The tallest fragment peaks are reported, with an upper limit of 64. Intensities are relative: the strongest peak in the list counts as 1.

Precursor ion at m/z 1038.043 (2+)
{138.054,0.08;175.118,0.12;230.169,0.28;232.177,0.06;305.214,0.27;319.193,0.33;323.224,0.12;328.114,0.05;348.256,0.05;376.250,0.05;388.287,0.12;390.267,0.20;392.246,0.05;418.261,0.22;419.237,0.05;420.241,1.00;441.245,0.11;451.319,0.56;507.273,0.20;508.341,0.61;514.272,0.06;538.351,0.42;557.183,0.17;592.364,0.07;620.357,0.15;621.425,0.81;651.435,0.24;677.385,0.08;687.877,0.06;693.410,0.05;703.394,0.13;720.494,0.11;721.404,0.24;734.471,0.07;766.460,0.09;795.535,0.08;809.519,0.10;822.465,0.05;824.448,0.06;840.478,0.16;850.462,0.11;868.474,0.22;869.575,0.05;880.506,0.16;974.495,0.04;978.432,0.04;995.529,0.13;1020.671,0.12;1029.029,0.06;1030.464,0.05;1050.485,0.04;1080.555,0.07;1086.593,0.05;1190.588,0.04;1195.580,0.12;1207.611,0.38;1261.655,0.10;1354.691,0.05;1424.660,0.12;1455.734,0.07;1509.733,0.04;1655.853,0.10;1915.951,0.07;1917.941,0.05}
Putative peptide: (tmtpro)-N(deam)SLTFPDDNDISK(tmtpro)
Confidence: confident
Lower-ranked matches: n/a
Mods: a TMTpro tag on the N-terminus, deamidation on N1 and a TMTpro tag on K13 | Theoretical neutral mass: 2074.0716 Da | Intensity explained: 55% | Cleavages seen: 11 of 12 | From protein: Rho-associated protein kinase 1 (Rock1, P70335) | Position in protein: 295-307 | Taxon: Mus musculus | Measured neutral mass: 2074.071 Da
Peak annotations: 420.241 b(1) | 451.319 y(1) | 538.351 y(2) | 1207.611 y(8) | 305.214 cleaved tag | 721.404 b(4) | 651.435 y(3) | 868.474 b(5) | 507.273 b(2) | 557.183 internal-PDDND | 840.478 a(5) | 880.506 y(5) | 620.357 b(3) | 995.529 y(6) | 703.394 b(4)-18 | 1424.660 b(10) | 1195.580 b(8) | 850.462 b(5)-18 | 1655.853 y(12) | 766.460 y(4) | 1080.555 b(7) | 592.364 a(3) | 1455.734 y(10) | 1029.029 prec-18^2 | 1354.691 y(9) | 693.410 a(4) | 328.114 internal-PDD | 392.246 a(1) | 1190.588 y(8)-17

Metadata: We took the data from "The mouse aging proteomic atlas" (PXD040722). organism=Mus musculus. Experimental condition: strain: C57BL/6J; genotype: wild type; mixed in run: ages 6, 15, 24 and 30 months. Protease: trypsin. Mass spectrometer used: Orbitrap Fusion Lumos.